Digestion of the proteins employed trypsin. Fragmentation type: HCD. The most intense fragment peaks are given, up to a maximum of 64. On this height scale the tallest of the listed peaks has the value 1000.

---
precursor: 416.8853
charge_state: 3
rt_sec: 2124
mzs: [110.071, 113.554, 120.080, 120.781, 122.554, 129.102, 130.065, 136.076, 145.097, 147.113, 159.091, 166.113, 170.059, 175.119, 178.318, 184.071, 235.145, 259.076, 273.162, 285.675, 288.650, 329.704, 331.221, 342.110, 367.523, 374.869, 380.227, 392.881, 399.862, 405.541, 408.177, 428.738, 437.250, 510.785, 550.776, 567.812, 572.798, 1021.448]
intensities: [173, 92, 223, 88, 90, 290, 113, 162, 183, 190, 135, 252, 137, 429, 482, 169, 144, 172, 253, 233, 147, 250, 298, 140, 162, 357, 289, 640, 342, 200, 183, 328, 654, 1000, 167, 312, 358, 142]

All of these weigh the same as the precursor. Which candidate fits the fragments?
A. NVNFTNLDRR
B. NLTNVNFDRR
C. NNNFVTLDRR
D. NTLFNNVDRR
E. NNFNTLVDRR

E, which is NNFNTLVDRR.

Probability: 99%
Fragment matches: y8^2 510.785, y7^2 437.250, y1 175.119, y7-NH3^2 428.738, y9^2 567.812, y2 331.221, y6^2 380.227, y4^2 273.162, y2^2 166.113, y5^2 329.704, immonium F 120.080